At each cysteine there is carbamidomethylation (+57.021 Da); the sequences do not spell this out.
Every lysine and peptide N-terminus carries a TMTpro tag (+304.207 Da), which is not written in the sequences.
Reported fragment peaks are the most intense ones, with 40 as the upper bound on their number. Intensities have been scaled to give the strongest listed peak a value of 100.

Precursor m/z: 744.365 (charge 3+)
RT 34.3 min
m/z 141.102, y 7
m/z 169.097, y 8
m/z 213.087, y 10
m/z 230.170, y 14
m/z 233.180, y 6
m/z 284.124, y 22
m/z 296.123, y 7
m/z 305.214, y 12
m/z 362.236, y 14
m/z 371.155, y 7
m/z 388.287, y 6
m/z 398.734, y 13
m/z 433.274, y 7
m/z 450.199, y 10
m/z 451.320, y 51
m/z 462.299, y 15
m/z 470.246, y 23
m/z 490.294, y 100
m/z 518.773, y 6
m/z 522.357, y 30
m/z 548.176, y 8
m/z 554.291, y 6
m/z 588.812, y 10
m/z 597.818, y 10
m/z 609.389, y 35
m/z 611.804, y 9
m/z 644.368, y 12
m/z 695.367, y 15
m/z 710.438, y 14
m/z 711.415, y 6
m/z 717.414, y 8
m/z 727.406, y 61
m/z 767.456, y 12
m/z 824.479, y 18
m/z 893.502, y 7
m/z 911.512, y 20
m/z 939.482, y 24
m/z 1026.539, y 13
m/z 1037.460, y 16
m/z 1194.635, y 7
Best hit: GQPGT[+79.9663]PDPADSGGTSAK, very strong, 99%
PTMs: phosphorylation on T5 | Matched intensity: 80% | Backbone bonds with an ion: 12 of 16 | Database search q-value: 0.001 | Protein: Small subunit processome component 20 homolog (UTP20, O75691) | Species: Homo sapiens
Marked peaks:
141.10,int PA-CO
169.10,int PA
213.09,int PD
284.12,int DPA
305.21,tag ion
362.24,b(1)+
371.16,int PADS
451.32,y(1)+
462.30,a(2)+
490.29,b(2)+
522.36,y(2)+
548.18,int PGT[+79.9663]PD
588.81,y(10)-H2O++
597.82,y(10)++
609.39,y(3)+
644.37,b(4)+
710.44,y(4)+
727.41,b(5)-H3PO4+
767.46,y(5)+
824.48,y(6)+
893.50,y(7)-H2O+
911.51,y(7)+
939.48,b(7)-H3PO4+
1026.54,y(8)+
1037.46,b(7)+
1194.64,y(10)+

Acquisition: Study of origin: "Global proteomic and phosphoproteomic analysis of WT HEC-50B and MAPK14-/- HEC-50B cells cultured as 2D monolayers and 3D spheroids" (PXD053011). Species sampled: Homo sapiens. Experimental condition: strain: HEC-50B; material: cells; time: 12 days culture; extract: phosphopeptides (Fe-NTA enrichment); mixed conditions: wild type and MAPK14 knockout, 2D monolayer and 3D spheroid; fraction: 2. Proteins were cut into peptides with trypsin. Instrument and fragmentation method: Orbitrap Exploris 480, HCD.